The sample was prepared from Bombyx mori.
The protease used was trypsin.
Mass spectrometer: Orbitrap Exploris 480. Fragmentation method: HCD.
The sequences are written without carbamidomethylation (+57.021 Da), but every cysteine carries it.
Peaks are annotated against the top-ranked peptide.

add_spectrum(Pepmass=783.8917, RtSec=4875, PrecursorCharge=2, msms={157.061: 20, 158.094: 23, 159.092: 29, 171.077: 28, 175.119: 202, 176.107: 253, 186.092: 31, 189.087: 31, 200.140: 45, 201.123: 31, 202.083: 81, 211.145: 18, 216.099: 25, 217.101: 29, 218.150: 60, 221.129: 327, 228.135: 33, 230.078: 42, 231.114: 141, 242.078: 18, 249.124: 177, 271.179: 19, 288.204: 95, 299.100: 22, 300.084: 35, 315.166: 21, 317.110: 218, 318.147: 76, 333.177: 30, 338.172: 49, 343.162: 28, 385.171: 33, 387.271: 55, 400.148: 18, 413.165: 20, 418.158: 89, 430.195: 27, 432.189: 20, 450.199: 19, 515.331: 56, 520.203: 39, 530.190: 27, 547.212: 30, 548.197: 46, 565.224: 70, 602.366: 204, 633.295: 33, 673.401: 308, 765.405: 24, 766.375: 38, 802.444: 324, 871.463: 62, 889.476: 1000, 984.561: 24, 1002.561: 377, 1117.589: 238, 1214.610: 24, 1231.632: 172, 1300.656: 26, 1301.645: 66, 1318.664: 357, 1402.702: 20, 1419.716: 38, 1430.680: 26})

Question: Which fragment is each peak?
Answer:
  175.119 y1 +R
  288.204 y2 +L
  387.271 y3 +V
  515.331 y4 +Q
  602.366 y5 +S
  673.401 y6 +A
  802.444 y7 +E
  889.476 y8 +S
  1002.561 y9 +L
  1117.589 y10 +D
  1231.632 y11 +N
  1318.664 y12 +S
  1419.716 y13 +T
  249.124 b2 +FT
  450.199 b4 +SN
  565.224 b5 +D
  158.094 y1-NH3
  271.179 y2-NH3
  871.463 y8-H2O
  1214.610 y11-NH3
  1300.656 y12-H2O
  1301.645 y12-NH3
  231.114 b2-H2O
  318.147 b3-H2O
  432.189 b4-H2O
  547.212 b5-H2O
  548.197 b5-NH3
  221.129 a2
  171.077 internal TS-H2O
  189.087 internal TS
  200.140 internal QV-CO
  201.123 internal LS
  202.083 internal SN
  216.099 internal SQ
  228.135 internal QV
  230.078 internal ND
  299.100 internal SND-H2O
  315.166 internal SQV
  317.110 internal SND
  343.162 internal NDL
  418.158 internal TSND
  430.195 internal SNDL

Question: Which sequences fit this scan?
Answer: FTSNDLSEASQVLR
Probability: 99%